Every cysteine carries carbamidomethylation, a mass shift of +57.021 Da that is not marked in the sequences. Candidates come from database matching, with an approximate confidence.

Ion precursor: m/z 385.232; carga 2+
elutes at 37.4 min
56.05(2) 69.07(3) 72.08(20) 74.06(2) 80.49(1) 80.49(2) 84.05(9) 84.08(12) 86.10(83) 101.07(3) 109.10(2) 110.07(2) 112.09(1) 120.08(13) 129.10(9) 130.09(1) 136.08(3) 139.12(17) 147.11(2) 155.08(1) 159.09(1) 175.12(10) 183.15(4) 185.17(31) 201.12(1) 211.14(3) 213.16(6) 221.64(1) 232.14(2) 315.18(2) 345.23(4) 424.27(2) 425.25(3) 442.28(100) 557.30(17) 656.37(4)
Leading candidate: IVDPLGR
Probability: 99%
PTMs: none; Cleavages seen: 6 of 6; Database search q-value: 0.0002; Protein's organism: Schistosoma mansoni; Order not fixed by the main ion series: none
What each peak is:
56.05(2)[none] 69.07(3)[none] 72.08(20)[immonium V] 74.06(2)[none] 80.49(1)[none] 80.49(2)[none] 84.05(9)[none] 84.08(12)[none] 86.10(83)[immonium L/I] 101.07(3)[none] 109.10(2)[none] 110.07(2)[none] 112.09(1)[immonium R-NH3] 120.08(13)[none] 129.10(9)[none] 130.09(1)[none] 136.08(3)[none] 139.12(17)[none] 147.11(2)[none] 155.08(1)[none] 159.09(1)[none] 175.12(10)[y1] 183.15(4)[int PL-CO] 185.17(31)[a2] 201.12(1)[none] 211.14(3)[int PL] 213.16(6)[b2] 221.64(1)[y4 2+] 232.14(2)[y2] 315.18(2)[none] 345.23(4)[y3] 424.27(2)[y4-H2O] 425.25(3)[y4-NH3] 442.28(100)[y4] 557.30(17)[y5] 656.37(4)[y6]

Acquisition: The sample is from Schistosoma mansoni. Experimental condition: material: esophageal fragment; time: adult, 45 days after mouse infection. Peptides were generated by digestion with trypsin.